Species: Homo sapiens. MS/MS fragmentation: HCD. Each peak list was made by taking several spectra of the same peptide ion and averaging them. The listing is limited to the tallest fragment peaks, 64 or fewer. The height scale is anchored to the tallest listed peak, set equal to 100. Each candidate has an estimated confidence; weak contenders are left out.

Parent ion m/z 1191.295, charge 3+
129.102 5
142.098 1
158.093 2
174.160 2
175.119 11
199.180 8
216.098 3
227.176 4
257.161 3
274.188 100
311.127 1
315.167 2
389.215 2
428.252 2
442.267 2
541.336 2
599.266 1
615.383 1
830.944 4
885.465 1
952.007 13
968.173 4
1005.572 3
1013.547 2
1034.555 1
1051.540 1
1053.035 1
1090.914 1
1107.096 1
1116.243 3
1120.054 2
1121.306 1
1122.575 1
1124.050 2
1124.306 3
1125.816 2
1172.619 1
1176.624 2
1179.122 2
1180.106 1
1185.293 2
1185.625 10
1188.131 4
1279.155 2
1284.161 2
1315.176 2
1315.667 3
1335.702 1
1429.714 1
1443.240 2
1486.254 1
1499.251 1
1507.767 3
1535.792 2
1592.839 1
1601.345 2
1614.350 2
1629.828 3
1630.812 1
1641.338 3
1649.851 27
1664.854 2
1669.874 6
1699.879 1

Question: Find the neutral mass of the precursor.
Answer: It is 3570.863 Da, since (m/z − 1.00728) × 3 gives that value.

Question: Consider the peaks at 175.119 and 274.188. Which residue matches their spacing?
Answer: Taking the difference yields 99.069, in agreement with valine (V), residue mass 99.068.

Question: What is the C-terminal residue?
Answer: Arginine, i.e. R.

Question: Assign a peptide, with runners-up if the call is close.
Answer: LITNVESQLAEIRSDLERQNQEYQVLLDVR 0.99

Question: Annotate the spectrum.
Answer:
* 274.188 = y2
* 1649.851 = b28^2
* 952.007 = y15^2
* 175.119 = y1
* 1185.625 = prec-NH3^3
* 199.180 = a2
* 1669.874 = b15
* 830.944 = y13^2
* 227.176 = b2
* 257.161 = y2-NH3
* 216.098 = int TN
* 1641.338 = b28-NH3^2
* 1507.767 = y25-NH3^2
* 1005.572 = y8
* 1185.293 = prec-H2O^3
* 442.267 = b4
* 1279.155 = y21-NH3^2
* 1443.240 = y24-NH3^2
* 1284.161 = b22^2
* 315.167 = int TNV
* 1179.122 = y19-NH3^2
* 428.252 = int ITNV
* 541.336 = b5
* 389.215 = y3
* 158.093 = y1-NH3
* 1535.792 = b26^2
* 1664.854 = y28-NH3^2
* 1034.555 = b18^2
* 615.383 = y5
* 1053.035 = y17^2
* 1429.714 = b24^2
* 885.465 = b8
* 1122.575 = y18-NH3^2
* 1335.702 = y22-NH3^2

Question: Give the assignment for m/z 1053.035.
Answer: m/z 1053.035: y17^2, the last 17 residues (SDLERQNQEYQVLLDVR), charge 2+.

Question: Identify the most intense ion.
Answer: m/z 274.188 is due to y2, that is, the last 2 residues (VR), charge 1+.